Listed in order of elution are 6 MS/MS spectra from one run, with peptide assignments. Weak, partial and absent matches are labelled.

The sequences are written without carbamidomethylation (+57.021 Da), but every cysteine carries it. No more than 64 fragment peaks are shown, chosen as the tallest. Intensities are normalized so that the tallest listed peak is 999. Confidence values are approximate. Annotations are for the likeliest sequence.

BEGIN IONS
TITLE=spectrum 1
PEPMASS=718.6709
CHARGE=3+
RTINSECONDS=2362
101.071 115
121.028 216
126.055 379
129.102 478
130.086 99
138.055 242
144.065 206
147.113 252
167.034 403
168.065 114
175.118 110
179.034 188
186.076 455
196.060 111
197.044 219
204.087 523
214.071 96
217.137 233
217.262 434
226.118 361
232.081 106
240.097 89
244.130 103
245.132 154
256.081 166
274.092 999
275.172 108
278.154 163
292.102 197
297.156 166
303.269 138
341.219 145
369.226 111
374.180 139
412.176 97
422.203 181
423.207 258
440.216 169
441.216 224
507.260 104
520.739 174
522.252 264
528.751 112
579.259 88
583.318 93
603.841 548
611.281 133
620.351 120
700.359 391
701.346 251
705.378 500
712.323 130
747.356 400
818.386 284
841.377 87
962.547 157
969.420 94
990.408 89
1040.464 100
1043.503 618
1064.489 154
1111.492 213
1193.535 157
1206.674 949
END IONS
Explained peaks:
1043.503 y10
129.102 y1-18
747.356 y7
226.118 internal-AAT-18
818.386 y8
522.252 y10^2
147.113 y1
1111.492 b12
520.739 b11^2
297.156 b3
374.180 y7^2
611.281 b7
712.323 b8
101.071 imm. Q
244.130 internal-AAT
1040.464 b11
130.086 y1-17
412.176 b9-18^2
969.420 b10
579.259 y5
841.377 b9
Plausible peptides:
1. KGE(-18.01)GDAATEQAAPQAPASSEEK: low
2. KGEGD(-18.01)AATEQAAPQAPASSEEK: low
The fragments leave the site open.

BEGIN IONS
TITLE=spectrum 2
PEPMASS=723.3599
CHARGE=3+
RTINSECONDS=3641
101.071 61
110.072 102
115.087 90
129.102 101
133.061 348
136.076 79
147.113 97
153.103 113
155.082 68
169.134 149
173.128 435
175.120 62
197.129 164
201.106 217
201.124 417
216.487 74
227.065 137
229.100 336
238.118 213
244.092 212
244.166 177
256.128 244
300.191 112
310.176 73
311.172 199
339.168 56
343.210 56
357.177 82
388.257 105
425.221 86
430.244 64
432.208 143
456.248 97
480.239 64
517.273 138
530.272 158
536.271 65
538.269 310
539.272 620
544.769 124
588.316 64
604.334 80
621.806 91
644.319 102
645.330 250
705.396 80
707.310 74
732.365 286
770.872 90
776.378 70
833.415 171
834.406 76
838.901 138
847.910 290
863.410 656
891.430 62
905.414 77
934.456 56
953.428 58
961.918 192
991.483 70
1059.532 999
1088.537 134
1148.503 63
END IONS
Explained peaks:
173.128 a2
201.124 b2
847.910 y20^2
732.365 y8
645.330 y7
256.128 internal-PGT
238.118 internal-PGT-18
833.415 y9
838.901 y20-18^2
517.273 y5
1088.537 y12
544.769 y12^2
300.191 b3
456.248 b5-18
621.806 y14^2
770.872 y18^2
357.177 internal-PGTT
991.483 y11
430.244 y4
588.316 y6
891.430 y21^2
175.120 y1
934.456 y10
339.168 internal-SPGP
343.210 y3
Plausible peptides:
1. TVVSSPGPGSGPGPGTTSGASSPAR: high
Mods: none
Monoisotopic mass: 2167.0505 Da
Precursor mass error: +3.4 ppm

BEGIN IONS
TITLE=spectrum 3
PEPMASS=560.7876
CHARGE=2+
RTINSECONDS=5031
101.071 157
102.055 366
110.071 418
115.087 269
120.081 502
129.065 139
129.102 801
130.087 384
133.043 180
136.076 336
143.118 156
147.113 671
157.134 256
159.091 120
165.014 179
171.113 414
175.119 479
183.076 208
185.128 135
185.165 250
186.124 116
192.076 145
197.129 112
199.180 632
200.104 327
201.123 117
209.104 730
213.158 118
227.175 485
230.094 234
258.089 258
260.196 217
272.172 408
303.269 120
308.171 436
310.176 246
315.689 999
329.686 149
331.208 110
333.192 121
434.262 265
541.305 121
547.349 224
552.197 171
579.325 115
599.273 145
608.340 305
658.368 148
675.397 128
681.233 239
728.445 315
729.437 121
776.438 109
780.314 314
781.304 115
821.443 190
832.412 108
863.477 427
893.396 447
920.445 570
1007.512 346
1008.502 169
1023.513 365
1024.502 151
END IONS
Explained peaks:
129.102 y1-18
147.113 y1
863.477 y8
130.087 y1-17
1023.513 y9
434.262 y4
258.089 b2
230.094 a2
547.349 y5
260.196 y2
133.043 imm. C(cam)
101.071 imm. Q
329.686 y6-17^2
658.368 y6-17
675.397 y6
776.438 y7
Plausible peptides:
1. PCSTQISSLK: high
Mods: only the fixed ones
Monoisotopic mass: 1119.5594 Da
Precursor mass error: +1.1 ppm

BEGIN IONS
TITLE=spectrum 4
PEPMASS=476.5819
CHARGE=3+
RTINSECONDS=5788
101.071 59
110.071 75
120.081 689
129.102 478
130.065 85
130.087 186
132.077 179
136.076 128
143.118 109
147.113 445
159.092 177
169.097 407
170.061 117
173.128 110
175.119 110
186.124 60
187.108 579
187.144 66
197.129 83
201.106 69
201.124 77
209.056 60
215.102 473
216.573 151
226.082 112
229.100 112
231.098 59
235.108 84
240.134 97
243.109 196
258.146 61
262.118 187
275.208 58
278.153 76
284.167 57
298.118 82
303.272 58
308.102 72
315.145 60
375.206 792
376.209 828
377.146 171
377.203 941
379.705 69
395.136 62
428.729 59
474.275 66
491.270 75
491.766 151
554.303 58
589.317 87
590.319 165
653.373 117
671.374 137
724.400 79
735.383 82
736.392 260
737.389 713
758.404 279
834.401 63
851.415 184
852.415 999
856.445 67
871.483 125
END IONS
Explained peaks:
129.102 y1-18
147.113 y1
758.404 y7
243.109 b2
130.087 y1-17
159.092 imm. W
491.766 y9-17^2
671.374 y6
871.483 y8
226.082 b2-17
491.270 y9-18^2
379.705 y7^2
101.071 imm. Q
275.208 y2
Plausible peptides:
1. NQWQLSAD(-18.01)DLKK: low
2. NQWQLSADD(-18.01)LKK: low
The fragments leave the site open.

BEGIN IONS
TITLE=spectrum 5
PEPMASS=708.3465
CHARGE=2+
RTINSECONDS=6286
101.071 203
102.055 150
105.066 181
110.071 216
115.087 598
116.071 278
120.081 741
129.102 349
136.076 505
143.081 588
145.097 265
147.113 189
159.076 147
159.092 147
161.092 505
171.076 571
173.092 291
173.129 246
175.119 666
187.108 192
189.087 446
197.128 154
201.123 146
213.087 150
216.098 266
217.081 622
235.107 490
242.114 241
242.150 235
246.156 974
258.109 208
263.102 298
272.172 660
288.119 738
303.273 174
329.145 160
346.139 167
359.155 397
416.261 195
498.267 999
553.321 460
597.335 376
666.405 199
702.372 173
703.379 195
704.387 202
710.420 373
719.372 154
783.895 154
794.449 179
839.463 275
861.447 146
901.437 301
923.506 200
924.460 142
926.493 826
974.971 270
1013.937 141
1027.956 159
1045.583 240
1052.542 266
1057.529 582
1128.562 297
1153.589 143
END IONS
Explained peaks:
120.081 imm. F
175.119 y1
235.107 a2
553.321 y4
263.102 b2
1052.542 y8
110.071 imm. H
101.071 imm. Q
923.506 y7
666.405 y5
416.261 y3
346.139 b3-18
102.055 imm. E
1153.589 y9
Plausible peptides:
1. DFTEEQIHQIR: fairly high
Mods: none
Monoisotopic mass: 1414.6841 Da
Precursor mass error: -4.0 ppm
Likely also present: TDAAMSELVPEPR (2+, m/z 708.35): b2 217.081, y2 272.172, b3 288.119, b4 359.155, y4 498.267, y5 597.335, y6 710.420, y7 839.463, y8 926.493, y9 1057.529

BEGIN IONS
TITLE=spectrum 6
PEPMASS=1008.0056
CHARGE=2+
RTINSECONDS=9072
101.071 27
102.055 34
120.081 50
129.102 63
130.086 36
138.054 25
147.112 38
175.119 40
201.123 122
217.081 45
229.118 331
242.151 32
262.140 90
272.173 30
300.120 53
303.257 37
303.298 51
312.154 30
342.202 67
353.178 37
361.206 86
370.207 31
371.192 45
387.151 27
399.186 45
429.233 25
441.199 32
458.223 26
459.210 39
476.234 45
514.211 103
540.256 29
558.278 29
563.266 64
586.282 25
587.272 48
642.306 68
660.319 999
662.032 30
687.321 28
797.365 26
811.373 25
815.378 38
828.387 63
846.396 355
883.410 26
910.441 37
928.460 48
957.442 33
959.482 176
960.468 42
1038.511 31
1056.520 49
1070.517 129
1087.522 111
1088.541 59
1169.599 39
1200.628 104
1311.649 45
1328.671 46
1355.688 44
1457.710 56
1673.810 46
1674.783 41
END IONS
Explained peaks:
660.319 y6
846.396 y7
229.118 b2
959.482 y8
1070.517 y9-17
201.123 a2
1200.628 y10
514.211 internal-PSDVD
262.140 y2
361.206 y3
642.306 y6-18
342.202 b3
563.266 y5
129.102 y1-18
828.387 y7-18
300.120 internal-PSD
1056.520 b9
928.460 b8
1328.671 y11
1673.810 y14
1311.649 y11-17
371.192 internal-Q(+0.98)QL
476.234 y4
217.081 internal-SE
399.186 internal-PSDV
1355.688 b11
1169.599 b10
459.210 y4-17
147.112 y1
815.378 b7
910.441 b8-18
130.086 y1-17
102.055 imm. E
242.151 internal-QL
1038.511 b9-18
370.207 internal-QLQ
558.278 b5
687.321 b6
101.071 imm. Q
387.151 internal-EQ(+0.98)Q
458.223 y4-18
797.365 b7-18
429.233 b4
Plausible peptides:
1. VELSEQ(+0.98)QLQLWPSDVDK: high
Mods: deamidation on Q6
Monoisotopic mass: 2013.9895 Da
Precursor mass error: +3.5 ppm

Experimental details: The sample is from Homo sapiens. The sample: material: brain tissue; clinical group: control. Protease for the digest: trypsin. Measured on Q Exactive HF (HCD).